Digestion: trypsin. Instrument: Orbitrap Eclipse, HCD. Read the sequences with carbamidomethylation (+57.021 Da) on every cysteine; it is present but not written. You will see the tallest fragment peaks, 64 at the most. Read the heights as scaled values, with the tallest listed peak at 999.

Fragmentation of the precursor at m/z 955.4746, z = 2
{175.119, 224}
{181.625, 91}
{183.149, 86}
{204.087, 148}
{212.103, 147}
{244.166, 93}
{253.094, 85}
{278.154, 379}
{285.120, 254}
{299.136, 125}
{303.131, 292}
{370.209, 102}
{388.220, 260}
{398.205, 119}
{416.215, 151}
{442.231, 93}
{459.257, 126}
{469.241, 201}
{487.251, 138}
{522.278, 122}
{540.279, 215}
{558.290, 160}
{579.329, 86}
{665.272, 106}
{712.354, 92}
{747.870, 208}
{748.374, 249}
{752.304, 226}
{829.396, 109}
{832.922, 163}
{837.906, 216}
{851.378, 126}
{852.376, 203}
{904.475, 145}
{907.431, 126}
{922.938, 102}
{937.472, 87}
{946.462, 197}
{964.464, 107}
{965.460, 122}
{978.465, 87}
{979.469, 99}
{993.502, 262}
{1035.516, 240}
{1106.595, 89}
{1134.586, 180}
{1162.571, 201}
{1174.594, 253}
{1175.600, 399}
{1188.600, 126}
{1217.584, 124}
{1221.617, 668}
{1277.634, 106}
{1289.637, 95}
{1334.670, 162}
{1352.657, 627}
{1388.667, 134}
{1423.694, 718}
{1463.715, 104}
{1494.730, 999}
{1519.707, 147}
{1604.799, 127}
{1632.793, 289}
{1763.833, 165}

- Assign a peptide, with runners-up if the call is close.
  SGTGIAAMSVMRPEMIMK, 0.99

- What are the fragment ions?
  [(278.154, "y2"), (522.278, "y4"), (748.374, "y6"), (904.475, "y7"), (1035.516, "y8"), (1134.586, "y9"), (1221.617, "y10"), (1352.657, "y11"), (1423.694, "y12"), (712.354, "y12^2"), (1494.730, "y13"), (747.870, "y13^2"), (832.922, "y15^2"), (303.131, "b4"), (416.215, "b5"), (487.251, "b6"), (558.290, "b7"), (1162.571, "b12"), (1388.667, "b14"), (1519.707, "b15"), (1632.793, "b16"), (1763.833, "b17"), (285.120, "b4-H2O"), (398.205, "b5-H2O"), (469.241, "b6-H2O"), (540.279, "b7-H2O"), (388.220, "a5"), (459.257, "a6"), (1604.799, "a16"), (946.462, "prec-H2O^2")]

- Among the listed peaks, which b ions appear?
  b4, b5, b6, b7, b12, b14, b15, b16 and b17.